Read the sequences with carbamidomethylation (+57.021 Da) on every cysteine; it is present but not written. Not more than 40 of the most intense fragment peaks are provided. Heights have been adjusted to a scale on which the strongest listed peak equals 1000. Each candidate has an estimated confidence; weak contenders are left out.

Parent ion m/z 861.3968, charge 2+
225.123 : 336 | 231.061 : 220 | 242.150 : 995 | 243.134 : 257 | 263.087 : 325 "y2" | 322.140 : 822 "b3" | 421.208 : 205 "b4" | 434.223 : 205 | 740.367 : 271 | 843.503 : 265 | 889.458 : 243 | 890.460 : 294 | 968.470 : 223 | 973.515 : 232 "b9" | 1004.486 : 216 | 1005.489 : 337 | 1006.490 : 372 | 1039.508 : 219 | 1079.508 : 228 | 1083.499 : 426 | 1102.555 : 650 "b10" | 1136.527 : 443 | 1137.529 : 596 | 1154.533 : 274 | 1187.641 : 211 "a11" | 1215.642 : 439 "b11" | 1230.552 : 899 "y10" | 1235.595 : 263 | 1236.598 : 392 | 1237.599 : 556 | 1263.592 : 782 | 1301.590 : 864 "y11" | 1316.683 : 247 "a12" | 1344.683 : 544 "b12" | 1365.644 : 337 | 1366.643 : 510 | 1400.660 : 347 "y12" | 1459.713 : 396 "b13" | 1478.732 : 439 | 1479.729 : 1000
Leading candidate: TGYVAPRVEELEDDE
Confidence: firm
Formula: C73H112N18O30
Error: -0.1 ppm
Backbone bonds with an ion: 8 of 14
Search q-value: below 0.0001
Protein: Translocation protein SEC62 (CTHT_0038490, G0S8L3)
Stretches of unproven order: T1-Y3, P6-E9, D14-E15

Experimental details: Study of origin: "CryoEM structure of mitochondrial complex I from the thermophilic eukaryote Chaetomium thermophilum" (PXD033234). Sample from Thermochaetoides thermophila. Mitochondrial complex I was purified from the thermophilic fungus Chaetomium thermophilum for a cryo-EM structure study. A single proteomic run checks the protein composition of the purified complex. The sample: material: purified mitochondrial complex I. Protease: trypsin. Setup: Orbitrap Fusion Lumos, HCD.